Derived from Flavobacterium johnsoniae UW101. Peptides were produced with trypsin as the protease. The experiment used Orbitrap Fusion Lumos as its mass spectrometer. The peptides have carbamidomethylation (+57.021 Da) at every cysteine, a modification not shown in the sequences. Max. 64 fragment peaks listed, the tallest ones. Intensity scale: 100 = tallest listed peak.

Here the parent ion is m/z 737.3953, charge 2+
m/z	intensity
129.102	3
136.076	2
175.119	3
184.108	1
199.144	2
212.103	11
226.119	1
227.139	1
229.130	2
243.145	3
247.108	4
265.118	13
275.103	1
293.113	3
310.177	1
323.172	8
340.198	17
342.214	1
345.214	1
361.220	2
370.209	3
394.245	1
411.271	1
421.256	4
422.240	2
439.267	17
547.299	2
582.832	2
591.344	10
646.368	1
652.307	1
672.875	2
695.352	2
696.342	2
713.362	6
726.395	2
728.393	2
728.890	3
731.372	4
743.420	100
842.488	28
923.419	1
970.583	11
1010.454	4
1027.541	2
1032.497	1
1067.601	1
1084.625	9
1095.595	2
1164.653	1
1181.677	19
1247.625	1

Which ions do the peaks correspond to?
y(6) = 743.420, y(7) = 842.488, y(10) = 1181.677, internal PNKV = 439.267, internal PNK = 340.198, a(2) = 265.118, y(8) = 970.583, internal PN = 212.103, y(10)++ = 591.344, y(9) = 1084.625, b(6)-H2O = 713.362, b(6) = 731.372, y(1) = 175.119, prec-NH3++ = 728.890, internal NK = 243.145, b(2) = 293.113, Y immonium = 136.076, y(4) = 547.299, y(6)-NH3 = 726.395, y(11)++ = 672.875, y(10)-NH3++ = 582.832, prec-H2O++ = 728.393, y(3) = 361.220, internal NKV = 342.214, internal PN-CO = 184.108, b(2)-H2O = 275.103, y(5) = 646.368, y(10)-NH3 = 1164.653, y(9)-NH3 = 1067.601

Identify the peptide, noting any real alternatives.
EYPNKVPVWSVR - almost certain

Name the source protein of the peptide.
Uncharacterized protein (Fjoh_4281, A5FBY0), residues 36 to 47.

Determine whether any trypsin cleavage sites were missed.
Cleavage was missed after K5, for a total of 1.